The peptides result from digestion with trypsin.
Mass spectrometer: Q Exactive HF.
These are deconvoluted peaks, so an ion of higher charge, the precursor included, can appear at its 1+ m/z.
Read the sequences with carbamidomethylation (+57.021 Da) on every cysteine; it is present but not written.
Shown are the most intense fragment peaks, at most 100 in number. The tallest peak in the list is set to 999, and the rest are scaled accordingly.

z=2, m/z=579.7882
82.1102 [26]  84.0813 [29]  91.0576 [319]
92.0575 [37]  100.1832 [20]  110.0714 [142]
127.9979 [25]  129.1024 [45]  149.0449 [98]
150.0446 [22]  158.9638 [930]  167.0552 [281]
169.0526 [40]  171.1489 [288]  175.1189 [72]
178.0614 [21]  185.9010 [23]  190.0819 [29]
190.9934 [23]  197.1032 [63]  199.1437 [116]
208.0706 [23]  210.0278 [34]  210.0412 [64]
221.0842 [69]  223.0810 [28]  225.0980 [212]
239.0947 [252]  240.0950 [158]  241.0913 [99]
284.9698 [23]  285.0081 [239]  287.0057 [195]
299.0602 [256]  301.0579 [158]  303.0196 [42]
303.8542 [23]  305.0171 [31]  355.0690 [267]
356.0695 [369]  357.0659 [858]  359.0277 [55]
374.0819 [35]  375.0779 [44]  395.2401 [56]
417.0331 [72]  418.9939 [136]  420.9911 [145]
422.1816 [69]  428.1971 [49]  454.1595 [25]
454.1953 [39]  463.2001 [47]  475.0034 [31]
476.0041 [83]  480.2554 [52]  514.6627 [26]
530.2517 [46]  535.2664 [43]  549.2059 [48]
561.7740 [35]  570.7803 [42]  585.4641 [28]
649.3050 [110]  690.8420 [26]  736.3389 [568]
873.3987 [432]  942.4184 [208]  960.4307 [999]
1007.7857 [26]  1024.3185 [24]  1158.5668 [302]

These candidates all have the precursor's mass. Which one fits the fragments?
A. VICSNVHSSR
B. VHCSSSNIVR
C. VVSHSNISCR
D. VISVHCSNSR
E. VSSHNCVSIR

Choose C, VVSHSNISCR. Number of matched b and y ions: 2 for A, 2 for B, 9 for C, 2 for D and 2 for E.

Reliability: 99%
Identified fragments: imm. H at 110.0714, a2 at 171.1489, y1 at 175.1189, b2 at 199.1437, y3 at 422.1816, y7-H2O++ at 428.1971, y9++ at 530.2517, y4 at 535.2664, p-H2O++ at 570.7803, y5 at 649.3050, y6 at 736.3389, y7 at 873.3987, y8-H2O at 942.4184, y8 at 960.4307, p at 1158.5668